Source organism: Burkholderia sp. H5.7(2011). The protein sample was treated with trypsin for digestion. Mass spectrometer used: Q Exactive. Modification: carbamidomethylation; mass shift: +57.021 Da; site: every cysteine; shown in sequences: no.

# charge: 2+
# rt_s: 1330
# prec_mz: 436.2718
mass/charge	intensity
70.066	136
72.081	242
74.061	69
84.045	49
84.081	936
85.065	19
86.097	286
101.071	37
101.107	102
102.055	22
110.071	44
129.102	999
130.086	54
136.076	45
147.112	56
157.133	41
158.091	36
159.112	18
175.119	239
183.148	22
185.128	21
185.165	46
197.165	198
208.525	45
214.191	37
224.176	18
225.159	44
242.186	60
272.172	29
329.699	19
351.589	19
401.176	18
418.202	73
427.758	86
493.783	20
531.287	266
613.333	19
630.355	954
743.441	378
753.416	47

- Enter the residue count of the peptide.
  The peptide has 7 residues.

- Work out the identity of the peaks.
  175.119 y1, 418.202 y3, 531.287 y4, 630.355 y5, 743.441 y6, 242.186 b2, 158.091 y1-NH3, 401.176 y3-NH3, 613.333 y5-NH3, 224.176 b2-H2O, 225.159 b2-NH3, 101.107 a1, 214.191 a2, 427.758 precursor-NH3 2+, 72.081 V immonium, 84.045 Q-NH3 immonium, 84.081 K-NH3 immonium, 86.097 L/I immonium, 101.071 Q immonium

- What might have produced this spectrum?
  KIVLQDR (confidence 99%)